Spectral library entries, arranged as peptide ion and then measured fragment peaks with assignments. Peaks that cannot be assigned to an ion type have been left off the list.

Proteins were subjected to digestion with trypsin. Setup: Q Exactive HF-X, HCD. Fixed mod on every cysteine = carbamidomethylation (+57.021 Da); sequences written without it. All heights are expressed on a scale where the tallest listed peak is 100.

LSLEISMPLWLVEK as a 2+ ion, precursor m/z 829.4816
173.129 (20) = a(2)
183.114 (13) = b(2)-H2O
201.126 (46) = b(2)
243.137 (30) = internal LE
296.202 (53) = b(3)-H2O
312.159 (12) = internal SLE-H2O
314.210 (11) = b(3)
330.170 (39) = internal SLE
415.258 (11) = a(4)
425.245 (19) = b(4)-H2O
443.255 (56) = b(4)
488.312 (24) = y(4)
510.312 (20) = internal PLWL
674.393 (16) = y(5)
884.533 (82) = y(7)
1015.576 (34) = y(8)
1102.606 (100) = y(9)
1215.688 (42) = y(10)
1344.727 (19) = y(11)
Match confidence: 0.90

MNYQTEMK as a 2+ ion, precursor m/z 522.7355
101.073 (11) = imm(Q)
102.057 (5) = imm(E)
104.055 (100) = imm(M)
129.104 (39) = y(1)-H2O
130.088 (20) = y(1)-NH3
136.078 (24) = imm(Y)
147.115 (35) = y(1)
218.099 (7) = a(2)
229.067 (17) = b(2)-NH3
230.117 (6) = internal QT
231.099 (6) = internal TE
246.094 (43) = b(2)
278.157 (31) = y(2)
292.134 (11) = internal YQ
389.194 (10) = y(3)-H2O
392.130 (5) = b(3)-NH3
407.202 (8) = y(3)
409.156 (9) = b(3)
508.250 (40) = y(4)
618.299 (9) = y(5)-H2O
619.286 (16) = y(5)-NH3
636.311 (19) = y(5)
799.376 (51) = y(6)
896.393 (16) = y(7)-NH3
913.421 (38) = y(7)
Match confidence: 0.99